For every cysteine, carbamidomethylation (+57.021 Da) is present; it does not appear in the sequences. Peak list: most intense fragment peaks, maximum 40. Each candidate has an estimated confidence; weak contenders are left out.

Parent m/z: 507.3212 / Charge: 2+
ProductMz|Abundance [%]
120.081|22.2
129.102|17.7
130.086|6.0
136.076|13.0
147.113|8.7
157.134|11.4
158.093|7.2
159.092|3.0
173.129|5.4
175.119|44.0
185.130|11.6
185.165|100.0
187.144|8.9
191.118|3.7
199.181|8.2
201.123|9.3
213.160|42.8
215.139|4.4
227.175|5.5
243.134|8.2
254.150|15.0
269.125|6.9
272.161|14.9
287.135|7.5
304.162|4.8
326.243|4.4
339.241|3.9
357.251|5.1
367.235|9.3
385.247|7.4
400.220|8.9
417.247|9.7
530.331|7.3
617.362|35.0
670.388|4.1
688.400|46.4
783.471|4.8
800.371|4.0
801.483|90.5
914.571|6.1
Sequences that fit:
1) VILASIIER [almost certain]
Mods: none; Explained intensity: 82%; Bonds covered: 8 of 8; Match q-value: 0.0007
Explained peaks: 185.165 = a2, 801.483 = y7, 688.400 = y6, 175.119 = y1, 213.160 = b2, 617.362 = y5, 254.150 = internal-LAS-H2O, 272.161 = internal-LAS, 185.130 = internal-LA, 157.134 = internal-LA-CO, 417.247 = y3, 201.123 = internal-SI, 400.220 = y3-NH3, 243.134 = internal-IE, 199.181 = internal-IL-CO, 287.135 = y2-NH3, 385.247 = internal-ILAS, 530.331 = y4, 158.093 = y1-NH3, 914.571 = y8, 227.175 = internal-IL, 173.129 = internal-SI-CO, 304.162 = y2, 783.471 = y7-H2O, 326.243 = b3, 215.139 = internal-IE-CO, 670.388 = y6-H2O

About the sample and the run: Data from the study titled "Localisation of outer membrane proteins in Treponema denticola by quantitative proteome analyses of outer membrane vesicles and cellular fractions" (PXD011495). Species: Treponema denticola ATCC 35405. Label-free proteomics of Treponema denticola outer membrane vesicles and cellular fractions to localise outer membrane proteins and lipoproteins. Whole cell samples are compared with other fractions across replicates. Conditions of this sample: strain: ATCC 35405. Protein cleavage by trypsin. MS instrument: Q Exactive | fragmentation: HCD.